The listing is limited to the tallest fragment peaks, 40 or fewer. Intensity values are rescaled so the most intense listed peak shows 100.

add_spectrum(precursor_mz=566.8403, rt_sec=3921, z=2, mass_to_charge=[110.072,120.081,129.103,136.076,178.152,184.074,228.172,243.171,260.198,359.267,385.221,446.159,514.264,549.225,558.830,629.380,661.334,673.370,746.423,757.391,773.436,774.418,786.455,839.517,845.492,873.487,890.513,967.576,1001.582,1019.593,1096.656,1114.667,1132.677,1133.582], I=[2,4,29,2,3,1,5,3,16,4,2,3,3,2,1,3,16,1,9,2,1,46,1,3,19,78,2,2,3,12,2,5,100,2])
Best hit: RIDEFIVKL
Conf.: about even, 60%
Next best: LRDEFLVKI (less likely, 30%)
More than one peptide fits the precursor and some of the fragments.
Measured neutral mass: 1131.666 Da
Assignments for the leading candidate:
120.081 immonium F
228.172 int. VK
243.171 y2-17
260.198 y2
359.267 y3
385.221 b3
514.264 b4
661.334 b5
746.423 a6
757.391 b6-17
774.418 b6
845.492 a7
873.487 b7
1001.582 b8
1132.677 prec

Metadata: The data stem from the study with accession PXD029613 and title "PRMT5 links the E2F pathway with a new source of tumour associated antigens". Sample species: Homo sapiens. HLA class I complexes immunoprecipitated with W6/32 antibody, eluted with acetic acid, peptides separated on ProSwift RP-1S into two pooled fractions (even/odd), label-free, Orbitrap Fusion Lumos. Sample details: strain: HCT116; material: colon cancer cells. The spectra come from peptides that were not subjected to protease digestion. The peptides were measured on Orbitrap Fusion Lumos.